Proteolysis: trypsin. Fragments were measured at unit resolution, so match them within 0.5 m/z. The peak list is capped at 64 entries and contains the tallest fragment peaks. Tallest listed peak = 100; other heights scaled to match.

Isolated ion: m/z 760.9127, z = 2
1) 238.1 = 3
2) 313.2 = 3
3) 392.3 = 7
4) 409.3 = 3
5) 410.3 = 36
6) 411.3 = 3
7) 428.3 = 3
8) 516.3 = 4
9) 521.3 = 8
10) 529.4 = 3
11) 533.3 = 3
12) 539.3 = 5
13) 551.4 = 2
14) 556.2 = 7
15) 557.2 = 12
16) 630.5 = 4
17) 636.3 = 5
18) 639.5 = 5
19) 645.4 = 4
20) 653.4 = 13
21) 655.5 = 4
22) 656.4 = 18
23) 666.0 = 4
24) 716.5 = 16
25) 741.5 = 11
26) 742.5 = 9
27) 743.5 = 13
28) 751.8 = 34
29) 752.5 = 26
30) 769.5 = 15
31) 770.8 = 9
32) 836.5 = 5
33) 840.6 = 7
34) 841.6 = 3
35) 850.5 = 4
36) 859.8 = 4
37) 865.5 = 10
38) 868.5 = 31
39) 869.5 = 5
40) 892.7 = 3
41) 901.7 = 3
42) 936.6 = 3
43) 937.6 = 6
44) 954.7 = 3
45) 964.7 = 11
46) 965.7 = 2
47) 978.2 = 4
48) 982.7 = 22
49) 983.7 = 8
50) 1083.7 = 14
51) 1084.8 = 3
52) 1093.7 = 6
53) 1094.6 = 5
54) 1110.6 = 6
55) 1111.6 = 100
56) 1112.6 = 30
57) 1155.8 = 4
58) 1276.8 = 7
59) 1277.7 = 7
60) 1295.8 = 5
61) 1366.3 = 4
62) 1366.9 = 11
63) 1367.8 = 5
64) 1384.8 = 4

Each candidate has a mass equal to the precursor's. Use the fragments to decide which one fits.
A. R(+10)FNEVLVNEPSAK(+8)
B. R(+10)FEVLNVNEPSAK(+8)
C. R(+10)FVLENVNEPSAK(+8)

R(+10)FNEVLVNEPSAK(+8), labeled A. Totals of matched b and y ions: 18 for A, 13 for B and 13 for C.

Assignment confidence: high, 99%
Peaks accounted for: 313.2 is y3 | 410.3 is y4 | 653.4 is y6 | 865.5 is y8 | 964.7 is y9 | 428.3 is b3 | 557.2 is b4 | 656.4 is b5 | 769.5 is b6 | 868.5 is b7 | 982.7 is b8 | 1111.6 is b9 | 1295.8 is b11 | 1366.9 is b12 | 392.3 is y4-18 | 521.3 is y5-18 | 636.3 is y6-17 | 850.5 is b7-18 | 529.4 is a4 | 741.5 is a6 | 840.6 is a7 | 954.7 is a8 | 1083.7 is a9 | 751.8 is parent-18^2 | 869.5 is b7+i | 983.7 is b8+i | 1112.6 is b9+i | 1367.8 is b12+i